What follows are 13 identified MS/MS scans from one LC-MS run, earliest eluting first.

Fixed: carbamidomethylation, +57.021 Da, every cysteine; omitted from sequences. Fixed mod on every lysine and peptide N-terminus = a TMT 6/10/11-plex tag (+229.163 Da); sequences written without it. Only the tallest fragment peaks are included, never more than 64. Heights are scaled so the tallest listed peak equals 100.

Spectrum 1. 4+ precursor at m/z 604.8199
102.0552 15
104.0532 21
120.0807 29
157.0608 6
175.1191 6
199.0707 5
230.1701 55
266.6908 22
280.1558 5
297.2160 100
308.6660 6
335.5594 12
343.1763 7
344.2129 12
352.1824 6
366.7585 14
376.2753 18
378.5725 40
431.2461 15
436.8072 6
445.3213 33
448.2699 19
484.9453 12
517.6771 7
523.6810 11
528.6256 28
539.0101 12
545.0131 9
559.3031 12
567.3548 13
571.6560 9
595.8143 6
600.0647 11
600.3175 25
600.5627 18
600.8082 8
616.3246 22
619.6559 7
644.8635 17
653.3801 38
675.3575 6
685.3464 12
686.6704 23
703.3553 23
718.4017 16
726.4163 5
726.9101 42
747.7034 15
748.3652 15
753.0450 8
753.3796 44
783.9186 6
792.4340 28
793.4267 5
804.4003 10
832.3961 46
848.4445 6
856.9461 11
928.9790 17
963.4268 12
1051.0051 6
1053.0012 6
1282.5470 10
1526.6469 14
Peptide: NSQGSEMFGDEDKRK isolated at M+1
Match confidence: secure, 99%
Taxon: Gallus gallus; Residues the ladder does not order: G9-D10
Peak identities: imm E 102.0552 | imm M 104.0532 | imm F 120.0807 | intact tag 230.1701 | y2(2+) 266.6908 | y3(3+) 297.2160 | y4(3+) 335.5594 | b1 344.2129 | y1 376.2753 | y5(3+) 378.5725 | b2 431.2461 | y3-NH3(2+) 436.8072 | y3(2+) 445.3213 | y8(3+) 484.9453 | y9(3+) 528.6256 | b3 559.3031 | y5(2+) 567.3548 | prec-H2O(4+) 600.0647 | prec-NH3(4+) 600.3175 | prec-NH3(4+) iso1 600.5627 | prec-NH3(4+) iso2 600.8082 | b4 616.3246 | y12(3+) 619.6559 | y7-NH3(2+) 644.8635 | y7(2+) 653.3801 | a5 675.3575 | b5-H2O 685.3464 | b5 703.3553 | y8-NH3(2+) 718.4017 | y8(2+) 726.9101 | y9-NH3(2+) 783.9186 | y9(2+) 792.4340 | a6 804.4003 | b6 832.3961 | y10-NH3(2+) 848.4445 | y10(2+) 856.9461 | y12(2+) 928.9790 | b10 1282.5470

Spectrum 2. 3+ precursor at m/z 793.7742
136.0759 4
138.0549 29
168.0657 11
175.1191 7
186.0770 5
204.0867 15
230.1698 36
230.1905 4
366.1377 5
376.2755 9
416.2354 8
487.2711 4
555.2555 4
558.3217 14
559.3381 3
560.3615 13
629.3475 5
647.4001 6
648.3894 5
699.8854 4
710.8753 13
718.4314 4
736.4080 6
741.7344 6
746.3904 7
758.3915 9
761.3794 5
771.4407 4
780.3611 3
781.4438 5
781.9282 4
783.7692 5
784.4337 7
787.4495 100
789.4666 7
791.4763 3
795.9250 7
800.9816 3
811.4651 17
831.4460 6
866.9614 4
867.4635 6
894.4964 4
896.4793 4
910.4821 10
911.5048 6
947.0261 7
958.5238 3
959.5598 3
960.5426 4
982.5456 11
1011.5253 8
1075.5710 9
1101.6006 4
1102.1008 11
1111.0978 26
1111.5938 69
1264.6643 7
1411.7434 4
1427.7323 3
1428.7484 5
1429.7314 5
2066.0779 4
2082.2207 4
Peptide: GEAAAEKPGEAVAASPSK and a sodium ion in place of a proton (+21.982 Da), position not fixed by the fragments
Match confidence: probable, 90%
Taxon: Gallus gallus
Peak identities: intact tag 230.1698 | y1 376.2755 | b2 416.2354 | b3 487.2711 | b7(2+) 558.3217 | y3 560.3615 | b5 629.3475 | y4 647.4001 | b10(2+) 710.8753 | y5 718.4314 | b11(2+) 746.3904 | b6 758.3915 | y6 789.4666 | b12(2+) 795.9250 | y12(2+) 811.4651 | b13(2+) 831.4460 | b14(2+) 866.9614 | y13-NH3(2+) 867.4635 | b15(2+) 910.4821 | y14(2+) 911.5048 | y15(2+) 947.0261 | y8 959.5598 | y16(2+) 982.5456 | y11 1264.6643

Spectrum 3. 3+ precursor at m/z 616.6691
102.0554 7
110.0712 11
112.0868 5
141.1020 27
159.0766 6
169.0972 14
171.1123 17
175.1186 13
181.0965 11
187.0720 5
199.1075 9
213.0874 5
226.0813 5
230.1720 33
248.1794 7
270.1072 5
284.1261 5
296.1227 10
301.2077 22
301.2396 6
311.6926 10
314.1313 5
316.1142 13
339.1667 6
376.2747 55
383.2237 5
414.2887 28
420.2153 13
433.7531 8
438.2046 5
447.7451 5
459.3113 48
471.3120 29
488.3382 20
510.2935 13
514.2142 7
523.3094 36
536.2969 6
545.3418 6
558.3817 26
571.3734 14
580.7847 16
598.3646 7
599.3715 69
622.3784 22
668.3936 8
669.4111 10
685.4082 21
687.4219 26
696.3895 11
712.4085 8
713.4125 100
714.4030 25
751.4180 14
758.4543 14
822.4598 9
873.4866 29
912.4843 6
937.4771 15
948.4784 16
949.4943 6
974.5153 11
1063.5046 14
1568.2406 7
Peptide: ALGQNPTN(deam)AEVM(ox)K
Match confidence: probable, 85%
Precursor error: -0.5 ppm; Taxon: Gallus gallus; Residues the ladder does not order: P6-T7
Peak identities: imm E 102.0554 | internal N(deam)A-CO 159.0766 | internal LG 171.1123 | internal PT-H2O 181.0965 | internal N(deam)A 187.0720 | internal PT 199.1075 | internal PTN(deam)-H2O 296.1227 | b1 301.2077 | y3(2+) 311.6926 | internal PTN(deam) 314.1313 | internal N(deam)AE 316.1142 | y1 376.2747 | b2 414.2887 | y2-CH4SO 459.3113 | b3 471.3120 | internal PTN(deam)AE 514.2142 | y2 523.3094 | y3-CH4SO 558.3817 | a4 571.3734 | b4 599.3715 | y3 622.3784 | y4-CH4SO 687.4219 | b5-NH3 696.3895 | b5 713.4125 | y4 751.4180 | y5-CH4SO 758.4543 | y5 822.4598 | y6-CH4SO 873.4866 | y6 937.4771

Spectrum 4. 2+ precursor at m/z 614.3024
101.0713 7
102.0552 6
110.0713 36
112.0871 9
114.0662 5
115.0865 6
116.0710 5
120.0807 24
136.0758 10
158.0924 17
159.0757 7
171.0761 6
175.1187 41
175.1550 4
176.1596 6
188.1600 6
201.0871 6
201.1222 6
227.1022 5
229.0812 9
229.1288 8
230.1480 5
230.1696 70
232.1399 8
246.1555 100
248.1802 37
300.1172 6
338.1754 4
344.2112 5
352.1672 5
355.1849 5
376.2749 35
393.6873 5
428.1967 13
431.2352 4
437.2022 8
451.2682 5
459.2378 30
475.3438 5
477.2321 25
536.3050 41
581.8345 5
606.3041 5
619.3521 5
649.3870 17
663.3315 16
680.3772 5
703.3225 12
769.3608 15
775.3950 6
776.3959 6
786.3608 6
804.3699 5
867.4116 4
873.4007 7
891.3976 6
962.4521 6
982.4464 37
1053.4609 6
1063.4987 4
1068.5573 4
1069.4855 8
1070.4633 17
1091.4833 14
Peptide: GGN(deam)FGFGDAR
Match confidence: secure, 99%
Precursor error: +1.6 ppm; Taxon: Gallus gallus; Residues the ladder does not order: G1-G2, F6-G7
Peak identities: imm R-NH3 112.0871 | imm F 120.0807 | y1-NH3 158.0924 | y1 175.1187 | y2-NH3 229.1288 | intact tag 230.1696 | y2 246.1555 | b2 344.2112 | internal FGF 352.1672 | b3 459.2378 | b4 606.3041 | b5 663.3315 | y7 769.3608 | b7 867.4116 | b8 982.4464

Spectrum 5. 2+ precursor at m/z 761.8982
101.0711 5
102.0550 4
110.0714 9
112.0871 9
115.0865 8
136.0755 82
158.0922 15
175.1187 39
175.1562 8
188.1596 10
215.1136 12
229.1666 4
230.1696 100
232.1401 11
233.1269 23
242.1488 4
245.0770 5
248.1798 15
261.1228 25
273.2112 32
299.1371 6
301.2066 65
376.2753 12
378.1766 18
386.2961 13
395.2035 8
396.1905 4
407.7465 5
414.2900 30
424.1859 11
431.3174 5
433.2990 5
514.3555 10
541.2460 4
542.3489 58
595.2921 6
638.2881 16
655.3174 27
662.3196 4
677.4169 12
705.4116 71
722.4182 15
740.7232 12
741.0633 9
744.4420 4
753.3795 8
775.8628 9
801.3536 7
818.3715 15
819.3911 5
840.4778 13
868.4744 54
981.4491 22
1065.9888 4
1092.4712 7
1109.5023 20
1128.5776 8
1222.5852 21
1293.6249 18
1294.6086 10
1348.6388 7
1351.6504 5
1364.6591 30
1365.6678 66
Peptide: ALQYYPYYGR
Match confidence: secure, 99%
Precursor error: -0.0 ppm; Taxon: Gallus gallus; Residues the ladder does not order: P6-Y7
Peak identities: imm Q 101.0711 | imm R-NH3 112.0871 | imm Y 136.0755 | y1-NH3 158.0922 | y1 175.1187 | y2-NH3 215.1136 | intact tag 230.1696 | y2 232.1401 | internal YP-CO 233.1269 | internal LQ 242.1488 | internal YP 261.1228 | a1 273.2112 | b1 301.2066 | y3-NH3 378.1766 | a2 386.2961 | y3 395.2035 | b2 414.2900 | internal YYP 424.1859 | a3 514.3555 | b3 542.3489 | y5-NH3 638.2881 | y5 655.3174 | a4 677.4169 | b4 705.4116 | prec-NH3(2+) 753.3795 | y6-NH3 801.3536 | a5 840.4778 | b5 868.4744 | y7 981.4491 | y8-NH3 1092.4712 | y8 1109.5023 | y9 1222.5852

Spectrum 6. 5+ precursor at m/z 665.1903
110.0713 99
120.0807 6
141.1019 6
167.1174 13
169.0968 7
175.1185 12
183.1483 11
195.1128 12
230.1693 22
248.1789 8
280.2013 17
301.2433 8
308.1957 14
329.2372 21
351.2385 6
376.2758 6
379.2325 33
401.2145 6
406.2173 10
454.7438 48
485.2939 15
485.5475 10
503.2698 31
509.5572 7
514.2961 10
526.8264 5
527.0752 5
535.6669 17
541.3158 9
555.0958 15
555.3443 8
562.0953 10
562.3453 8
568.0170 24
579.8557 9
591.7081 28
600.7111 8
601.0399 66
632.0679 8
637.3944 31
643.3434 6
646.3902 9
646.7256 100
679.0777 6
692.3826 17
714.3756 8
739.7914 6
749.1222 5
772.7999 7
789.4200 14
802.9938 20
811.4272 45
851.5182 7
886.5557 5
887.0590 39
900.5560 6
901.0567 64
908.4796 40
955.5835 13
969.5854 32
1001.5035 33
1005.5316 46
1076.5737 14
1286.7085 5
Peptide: AGKPVTRPPLEPVHPPIAPPPAEIPER isolated at M+1
Match confidence: secure, 99%
Taxon: Gallus gallus; Residues the ladder does not order: A1-E11, P16-I17, P25-E26
Peak identities: imm H 110.0713 | internal AP-CO 141.1019 | internal PP-CO 167.1174 | internal AP 169.0968 | y1 175.1185 | internal PP 195.1128 | intact tag 230.1693 | internal PPL 308.1957 | internal PPIA 379.2325 | y3 401.2145 | y7(2+) 406.2173 | y8(2+) 454.7438 | y9(2+) 503.2698 | y4 514.2961 | b11(3+) 535.6669 | b12(3+) 568.0170 | b13(3+) 601.0399 | y5 643.3434 | b14(3+) 646.7256 | b15(3+) 679.0777 | y13(2+) 692.3826 | y6 714.3756 | b17(3+) 749.1222 | b18(3+) 772.7999 | b11(2+) 802.9938 | y7 811.4272 | b12(2+) 851.5182 | b13(2+) 901.0567 | y8 908.4796 | b14(2+) 969.5854 | y9 1005.5316 | y10 1076.5737 | y12 1286.7085

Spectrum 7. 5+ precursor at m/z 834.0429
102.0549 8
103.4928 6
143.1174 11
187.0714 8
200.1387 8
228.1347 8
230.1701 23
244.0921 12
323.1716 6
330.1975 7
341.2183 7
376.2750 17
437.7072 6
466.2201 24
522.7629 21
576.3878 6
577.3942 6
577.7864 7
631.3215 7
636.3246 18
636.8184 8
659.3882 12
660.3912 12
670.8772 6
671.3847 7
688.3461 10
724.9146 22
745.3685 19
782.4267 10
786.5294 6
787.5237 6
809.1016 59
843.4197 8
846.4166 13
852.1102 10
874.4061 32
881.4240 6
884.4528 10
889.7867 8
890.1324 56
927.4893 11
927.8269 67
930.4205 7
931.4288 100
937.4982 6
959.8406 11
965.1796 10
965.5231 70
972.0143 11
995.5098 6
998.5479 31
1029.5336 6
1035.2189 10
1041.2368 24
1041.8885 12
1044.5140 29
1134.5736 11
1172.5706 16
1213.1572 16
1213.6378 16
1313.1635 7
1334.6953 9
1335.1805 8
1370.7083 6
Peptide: NETGGGEGIQVLINEPYEKDDEKGQYTHK isolated at M+1
Match confidence: secure, 98%
Residues the ladder does not order: N1-G4, P16-D20, K23-H28
Peak identities: imm E 102.0549 | internal GE 187.0714 | internal QV-CO 200.1387 | internal QV 228.1347 | intact tag 230.1701 | internal NE 244.0921 | internal IQV 341.2183 | y1 376.2750 | b4 631.3215 | y7(2+) 660.3912 | b5 688.3461 | y8(2+) 724.9146 | b6 745.3685 | y9(2+) 782.4267 | y14(3+) 809.1016 | a7 846.4166 | y15(3+) 852.1102 | b7 874.4061 | y16(3+) 890.1324 | y17(3+) 927.8269 | b8 931.4288 | y18(3+) 965.5231 | y19(3+) 998.5479 | y20(3+) 1041.2368 | b9 1044.5140 | b10 1172.5706 | y14(2+) 1213.1572 | y16(2+) 1334.6953

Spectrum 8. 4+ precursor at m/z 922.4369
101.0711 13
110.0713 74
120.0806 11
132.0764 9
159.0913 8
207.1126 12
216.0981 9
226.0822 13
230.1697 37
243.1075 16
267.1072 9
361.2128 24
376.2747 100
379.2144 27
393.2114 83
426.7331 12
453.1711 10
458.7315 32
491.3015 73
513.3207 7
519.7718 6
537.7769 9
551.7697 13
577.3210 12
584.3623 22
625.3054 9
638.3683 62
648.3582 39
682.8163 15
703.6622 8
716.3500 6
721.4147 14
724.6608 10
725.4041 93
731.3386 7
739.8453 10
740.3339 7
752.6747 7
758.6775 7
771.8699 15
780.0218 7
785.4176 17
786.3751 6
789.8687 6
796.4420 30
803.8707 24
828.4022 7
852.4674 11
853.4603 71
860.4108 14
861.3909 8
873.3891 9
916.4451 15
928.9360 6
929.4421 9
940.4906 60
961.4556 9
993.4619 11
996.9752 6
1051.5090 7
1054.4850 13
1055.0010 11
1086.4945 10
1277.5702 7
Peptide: M(ox)TVAHMWFDNQIHEADTTENQSGASFDK isolated at M+2
Match confidence: secure, 98%
Taxon: Gallus gallus; Residues the ladder does not order: M1-V3, A15-D16, T17-Q21
Peak identities: imm Q 101.0711 | imm H 110.0713 | imm F 120.0806 | imm W 159.0913 | internal QS 216.0981 | intact tag 230.1697 | internal NQ 243.1075 | internal HE 267.1072 | y1 376.2747 | b5(2+) 393.2114 | internal HEAD 453.1711 | b6(2+) 458.7315 | y2 491.3015 | b3-CH4SO 513.3207 | b7(2+) 551.7697 | b3 577.3210 | b4-CH4SO 584.3623 | b8(2+) 625.3054 | y3 638.3683 | b4 648.3582 | b9(2+) 682.8163 | b5-CH4SO 721.4147 | b16(3+) 724.6608 | y4 725.4041 | b10(2+) 739.8453 | b5 785.4176 | y5 796.4420 | b11(2+) 803.8707 | y6 853.4603 | b12(2+) 860.4108 | b13(2+) 928.9360 | b13(2+) iso1 929.4421 | y7 940.4906 | b14(2+) 993.4619 | b16(2+) 1086.4945

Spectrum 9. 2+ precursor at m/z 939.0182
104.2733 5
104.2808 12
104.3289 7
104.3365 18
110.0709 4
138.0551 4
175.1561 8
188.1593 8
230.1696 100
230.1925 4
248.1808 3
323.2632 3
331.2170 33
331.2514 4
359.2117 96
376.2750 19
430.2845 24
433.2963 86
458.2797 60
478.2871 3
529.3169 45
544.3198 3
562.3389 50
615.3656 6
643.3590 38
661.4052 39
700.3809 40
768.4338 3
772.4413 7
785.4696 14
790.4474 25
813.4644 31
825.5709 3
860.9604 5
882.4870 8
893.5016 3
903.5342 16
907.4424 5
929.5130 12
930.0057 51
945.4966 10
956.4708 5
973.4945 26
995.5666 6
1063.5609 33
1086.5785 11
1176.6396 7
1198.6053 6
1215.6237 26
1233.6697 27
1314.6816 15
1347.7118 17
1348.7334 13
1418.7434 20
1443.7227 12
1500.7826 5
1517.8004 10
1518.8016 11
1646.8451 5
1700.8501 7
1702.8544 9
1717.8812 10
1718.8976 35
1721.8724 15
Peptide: EVANGLCLEVEGK isolated at M+1
Match confidence: secure, 99%
Taxon: Gallus gallus; Residues the ladder does not order: none
Peak identities: intact tag 230.1696 | a1 331.2170 | b1 359.2117 | y1 376.2750 | a2 430.2845 | y2 433.2963 | b2 458.2797 | b3 529.3169 | y3 562.3389 | a4 615.3656 | b4 643.3590 | y4 661.4052 | b5 700.3809 | y5-H2O 772.4413 | a6 785.4696 | y5 790.4474 | b6 813.4644 | y6 903.5342 | prec-H2O(2+) 929.5130 | prec-NH3(2+) 930.0057 | a7 945.4966 | b7-NH3 956.4708 | b7 973.4945 | y7 1063.5609 | b8 1086.5785 | y8 1176.6396 | b9 1215.6237 | y9 1233.6697 | b10 1314.6816 | y10 1347.7118 | y11 1418.7434 | b11 1443.7227

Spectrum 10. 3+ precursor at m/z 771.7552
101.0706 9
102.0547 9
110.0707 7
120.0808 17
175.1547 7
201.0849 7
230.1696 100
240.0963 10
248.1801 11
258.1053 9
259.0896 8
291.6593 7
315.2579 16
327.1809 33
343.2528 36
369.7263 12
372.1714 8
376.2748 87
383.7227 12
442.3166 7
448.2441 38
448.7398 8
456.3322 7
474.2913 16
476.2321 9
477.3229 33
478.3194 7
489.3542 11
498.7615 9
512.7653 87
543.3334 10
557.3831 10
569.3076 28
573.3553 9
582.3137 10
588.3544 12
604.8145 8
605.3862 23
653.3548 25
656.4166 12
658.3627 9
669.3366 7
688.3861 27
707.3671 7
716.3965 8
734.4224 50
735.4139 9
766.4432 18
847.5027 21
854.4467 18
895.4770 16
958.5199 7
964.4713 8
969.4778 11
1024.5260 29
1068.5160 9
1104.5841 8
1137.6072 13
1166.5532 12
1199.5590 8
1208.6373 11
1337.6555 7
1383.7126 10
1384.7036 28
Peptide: HSQAIEELAEQLEQTK isolated at M+1
Match confidence: secure, 99%
Taxon: Gallus gallus; Residues the ladder does not order: H1-Q3
Peak identities: imm Q 101.0706 | imm E 102.0547 | imm H 110.0707 | internal AE 201.0849 | intact tag 230.1696 | internal EQ-H2O 240.0963 | internal EQ 258.1053 | internal EE 259.0896 | b3(2+) 291.6593 | b4(2+) 327.1809 | y1 376.2748 | b5(2+) 383.7227 | b6(2+) 448.2441 | y2 477.3229 | b7(2+) 512.7653 | b8(2+) 569.3076 | b3 582.3137 | y3-NH3 588.3544 | y3 605.3862 | b4 653.3548 | b10(2+) 669.3366 | y4 734.4224 | b5 766.4432 | y5 847.5027 | b13(2+) 854.4467 | b6 895.4770 | b7 1024.5260 | b8 1137.6072 | b9 1208.6373

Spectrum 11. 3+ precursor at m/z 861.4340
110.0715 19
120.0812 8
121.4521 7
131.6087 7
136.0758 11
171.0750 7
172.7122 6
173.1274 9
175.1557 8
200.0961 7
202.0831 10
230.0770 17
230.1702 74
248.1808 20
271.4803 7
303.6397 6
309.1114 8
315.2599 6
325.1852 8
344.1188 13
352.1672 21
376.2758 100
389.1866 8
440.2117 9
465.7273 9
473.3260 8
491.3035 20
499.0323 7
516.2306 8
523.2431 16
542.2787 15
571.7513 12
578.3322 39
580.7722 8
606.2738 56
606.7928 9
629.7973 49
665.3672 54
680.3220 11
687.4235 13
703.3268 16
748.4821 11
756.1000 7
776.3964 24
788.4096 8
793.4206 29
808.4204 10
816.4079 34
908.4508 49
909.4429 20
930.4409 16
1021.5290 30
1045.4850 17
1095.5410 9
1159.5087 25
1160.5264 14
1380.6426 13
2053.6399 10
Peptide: NM(ox)DPLNDNVTSLLN(deam)QSSDK isolated at M+2
Match confidence: probable, 90%
Taxon: Gallus gallus; Residues the ladder does not order: N1-D3, V9-L12
Peak identities: internal ND-CO 202.0831 | internal ND 230.0770 | intact tag 230.1702 | internal PLN 325.1852 | internal NDN 344.1188 | y1 376.2758 | internal DPLN 440.2117 | y2 491.3035 | b3-CH4SO 542.2787 | y3 578.3322 | b3 606.2738 | y4 665.3672 | b4 703.3268 | y5-NH3 776.3964 | a5 788.4096 | y5 793.4206 | b5 816.4079 | y6 908.4508 | b6 930.4409 | y7 1021.5290 | b7 1045.4850 | b8 1159.5087

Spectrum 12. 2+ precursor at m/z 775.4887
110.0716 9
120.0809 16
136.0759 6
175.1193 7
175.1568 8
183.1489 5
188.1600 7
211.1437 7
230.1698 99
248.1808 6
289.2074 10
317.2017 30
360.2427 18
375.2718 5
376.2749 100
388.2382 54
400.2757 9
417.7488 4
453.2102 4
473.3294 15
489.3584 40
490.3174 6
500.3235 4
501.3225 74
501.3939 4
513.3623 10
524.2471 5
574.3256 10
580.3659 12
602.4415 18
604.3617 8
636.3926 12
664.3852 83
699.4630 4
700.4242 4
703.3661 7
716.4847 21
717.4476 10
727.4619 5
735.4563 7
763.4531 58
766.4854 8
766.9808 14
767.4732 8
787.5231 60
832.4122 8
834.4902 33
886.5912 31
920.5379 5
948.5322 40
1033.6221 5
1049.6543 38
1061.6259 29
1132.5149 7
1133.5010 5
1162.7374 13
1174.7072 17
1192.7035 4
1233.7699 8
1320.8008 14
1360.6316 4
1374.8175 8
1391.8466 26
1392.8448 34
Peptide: SALYVANLIK
Match confidence: secure, 99%
Precursor error: -1.1 ppm; Taxon: Gallus gallus; Residues the ladder does not order: none
Peak identities: imm Y 136.0759 | intact tag 230.1698 | a1 289.2074 | b1 317.2017 | a2 360.2427 | y1 376.2749 | b2 388.2382 | a3 473.3294 | y2 489.3584 | b3 501.3225 | y3 602.4415 | a4 636.3926 | b4 664.3852 | y4-NH3 699.4630 | y4 716.4847 | a5 735.4563 | b5 763.4531 | prec-H2O(2+) 766.4854 | prec-NH3(2+) 766.9808 | y5 787.5231 | b6 834.4902 | y6 886.5912 | a7 920.5379 | b7 948.5322 | a8 1033.6221 | y7 1049.6543 | b8 1061.6259 | y8 1162.7374 | b9 1174.7072 | y9 1233.7699

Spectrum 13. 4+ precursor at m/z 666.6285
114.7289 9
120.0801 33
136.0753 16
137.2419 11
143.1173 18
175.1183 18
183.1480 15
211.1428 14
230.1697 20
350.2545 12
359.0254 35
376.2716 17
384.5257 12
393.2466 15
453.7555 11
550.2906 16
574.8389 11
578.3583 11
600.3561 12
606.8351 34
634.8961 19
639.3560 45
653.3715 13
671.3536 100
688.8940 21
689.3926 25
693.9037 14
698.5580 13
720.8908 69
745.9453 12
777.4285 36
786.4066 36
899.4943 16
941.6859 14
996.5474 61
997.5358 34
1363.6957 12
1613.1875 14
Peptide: M(ox)KDSYLEVLLPLGSQPEIR isolated at M+1
Match confidence: secure, 99%
Residues the ladder does not order: M1-Y5, G13-I18
Peak identities: imm Y 136.0753 | y1 175.1183 | internal LP-CO 183.1480 | internal LP 211.1428 | intact tag 230.1697 | b5(2+) 550.2906 | b6(2+) 606.8351 | b7(2+) 671.3536 | b8(2+) 720.8908 | b9(2+) 777.4285 | y7 786.4066 | y8 899.4943 | y9 996.5474

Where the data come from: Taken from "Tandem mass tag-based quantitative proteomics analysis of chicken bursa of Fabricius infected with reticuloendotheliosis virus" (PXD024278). Species: Gallus gallus. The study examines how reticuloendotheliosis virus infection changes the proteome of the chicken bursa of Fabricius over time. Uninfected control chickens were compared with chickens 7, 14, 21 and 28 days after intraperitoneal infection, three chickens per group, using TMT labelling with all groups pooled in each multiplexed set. Proteins were digested with trypsin. Instrument: Q Exactive Plus (fragmentation by HCD).